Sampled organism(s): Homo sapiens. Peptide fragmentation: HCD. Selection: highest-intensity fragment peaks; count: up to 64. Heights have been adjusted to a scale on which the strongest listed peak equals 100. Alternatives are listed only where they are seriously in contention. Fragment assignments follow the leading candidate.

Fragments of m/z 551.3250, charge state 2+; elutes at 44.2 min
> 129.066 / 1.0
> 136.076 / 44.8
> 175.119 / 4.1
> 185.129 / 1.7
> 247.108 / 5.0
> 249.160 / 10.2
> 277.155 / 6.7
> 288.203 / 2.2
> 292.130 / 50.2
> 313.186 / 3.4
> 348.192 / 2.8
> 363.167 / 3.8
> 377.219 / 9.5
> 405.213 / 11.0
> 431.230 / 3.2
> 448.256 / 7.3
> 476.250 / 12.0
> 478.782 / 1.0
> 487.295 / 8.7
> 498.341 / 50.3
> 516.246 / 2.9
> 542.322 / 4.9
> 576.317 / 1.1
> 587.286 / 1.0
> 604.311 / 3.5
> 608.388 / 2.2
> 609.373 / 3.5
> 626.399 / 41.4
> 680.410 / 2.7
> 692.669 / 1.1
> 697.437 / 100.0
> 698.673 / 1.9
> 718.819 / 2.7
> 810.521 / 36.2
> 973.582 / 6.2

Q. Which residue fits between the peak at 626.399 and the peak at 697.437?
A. Taking the difference yields 71.038, in agreement with alanine (A), residue mass 71.037.

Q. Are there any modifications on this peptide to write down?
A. The answer is no.

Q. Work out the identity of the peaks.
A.
| m/z | ion |
|---|---|
| 129.066 | b2 |
| 136.076 | Imm-Y |
| 175.119 | y1 |
| 185.129 | internal LA |
| 249.160 | internal YL-CO |
| 277.155 | internal YL |
| 288.203 | y2 |
| 292.130 | b3 |
| 313.186 | internal LAQ |
| 348.192 | internal AYL |
| 377.219 | a4 |
| 405.213 | b4 |
| 448.256 | a5 |
| 476.250 | b5 |
| 478.782 | y8-NH3++ |
| 487.295 | y8++ |
| 498.341 | y4 |
| 542.322 | precursor-H2O++ |
| 576.317 | a6 |
| 587.286 | b6-NH3 |
| 604.311 | b6 |
| 609.373 | y5-NH3 |
| 626.399 | y5 |
| 680.410 | y6-NH3 |
| 697.437 | y6 |
| 810.521 | y7 |
| 973.582 | y8 |

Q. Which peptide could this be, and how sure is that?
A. GAYLAQPLLR
Assignment confidence: secure

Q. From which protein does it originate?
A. Proteasome subunit beta type-4 (PSMB4, P28070), residues 187 to 196.

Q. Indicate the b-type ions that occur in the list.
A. b2, b3, b4, b5 and b6.

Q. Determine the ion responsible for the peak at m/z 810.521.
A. mz=810.521; ion=y7; description=the last 7 residues (LAQPLLR), charge 1+